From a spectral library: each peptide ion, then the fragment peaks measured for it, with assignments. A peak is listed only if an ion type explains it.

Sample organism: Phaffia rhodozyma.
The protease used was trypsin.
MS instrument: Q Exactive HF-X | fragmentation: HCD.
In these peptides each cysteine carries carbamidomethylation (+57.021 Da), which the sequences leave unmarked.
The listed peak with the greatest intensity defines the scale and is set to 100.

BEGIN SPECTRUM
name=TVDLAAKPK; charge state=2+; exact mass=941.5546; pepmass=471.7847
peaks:
173.1284; I=100 a2
129.1023; I=53 y1-18
742.4456; I=48 y7
201.1234; I=32 b2
244.1655; I=19 y2
316.1499; I=19 b3
300.1551; I=18 internal-DLA
514.3347; I=18 y5
147.1128; I=16 y1
371.1920; I=15 internal-DLAA
627.4184; I=9 y6
443.2966; I=8 y4
130.0864; I=7 y1-17
372.2605; I=5 y3
226.1548; I=4 y2-18
271.1762; I=4 internal-AAK
END SPECTRUM
Certainty: high

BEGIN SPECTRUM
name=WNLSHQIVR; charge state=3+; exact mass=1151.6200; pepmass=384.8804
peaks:
159.0916; I=100 imm W
515.3300; I=54 y4
739.4218; I=51 y6
175.1189; I=43 y1
326.6978; I=42 y5^2
110.0715; I=39 imm H
652.3874; I=38 y5
370.2141; I=35 y6^2
387.2711; I=29 y3
483.7773; I=22 y8^2
274.1872; I=18 y2
379.2067; I=16 prec-17^3
426.7544; I=16 y7^2
284.1028; I=13 b2-17
361.2082; I=10 y6-18^2
475.2640; I=9 y8-17^2
498.3025; I=9 y4-17
361.7004; I=7 y6-17^2
158.0922; I=6 y1-17
END SPECTRUM
Certainty: high